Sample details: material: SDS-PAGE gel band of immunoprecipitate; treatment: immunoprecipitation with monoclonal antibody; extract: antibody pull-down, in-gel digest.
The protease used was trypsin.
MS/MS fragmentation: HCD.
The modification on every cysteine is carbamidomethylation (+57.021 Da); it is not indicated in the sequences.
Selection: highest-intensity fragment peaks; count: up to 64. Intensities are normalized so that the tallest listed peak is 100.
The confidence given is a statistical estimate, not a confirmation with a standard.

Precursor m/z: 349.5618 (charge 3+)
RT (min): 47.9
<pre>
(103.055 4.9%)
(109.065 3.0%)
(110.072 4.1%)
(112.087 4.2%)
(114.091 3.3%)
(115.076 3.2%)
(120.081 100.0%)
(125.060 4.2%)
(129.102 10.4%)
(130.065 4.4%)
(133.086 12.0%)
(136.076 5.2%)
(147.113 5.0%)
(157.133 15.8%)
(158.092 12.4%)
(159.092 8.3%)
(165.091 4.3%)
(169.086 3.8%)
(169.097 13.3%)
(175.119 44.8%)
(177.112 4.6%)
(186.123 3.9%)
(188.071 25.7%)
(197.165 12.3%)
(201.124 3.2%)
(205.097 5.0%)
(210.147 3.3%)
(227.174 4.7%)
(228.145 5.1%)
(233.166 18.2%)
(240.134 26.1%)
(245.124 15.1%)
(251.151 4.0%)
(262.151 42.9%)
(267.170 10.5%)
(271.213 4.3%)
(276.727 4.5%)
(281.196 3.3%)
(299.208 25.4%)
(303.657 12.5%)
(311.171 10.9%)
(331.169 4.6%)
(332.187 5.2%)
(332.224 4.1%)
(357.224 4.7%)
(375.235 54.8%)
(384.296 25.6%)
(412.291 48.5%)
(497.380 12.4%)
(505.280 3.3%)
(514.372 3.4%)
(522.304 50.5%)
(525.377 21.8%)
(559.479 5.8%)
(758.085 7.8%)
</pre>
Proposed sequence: KGIILFISR - confident, 99%
Modifications: none
Mass error: -1.2 ppm
Share of listed intensity explained: 65%
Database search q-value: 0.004
From protein: Small ribosomal subunit protein uS2m (MRPS2, Q9Y399)
Neutral mass: 1045.664 Da
Order taken from the database: K1-G2
Ion assignments: Imm-F = 120.081; y3 = 375.235; y4 = 522.304; b4 = 412.291; y1 = 175.119; y2 = 262.151; a4 = 384.296; b3 = 299.208; b5 = 525.377; y2-NH3 = 245.124; b2-NH3 = 169.097; a5 = 497.380; y1-NH3 = 158.092; y3-H2O = 357.224; II internal = 227.174; a3 = 271.213; Imm-R-NH3 = 112.087; b2 = 186.123; b3-H2O = 281.196; y4-NH3 = 505.280; IS internal = 201.124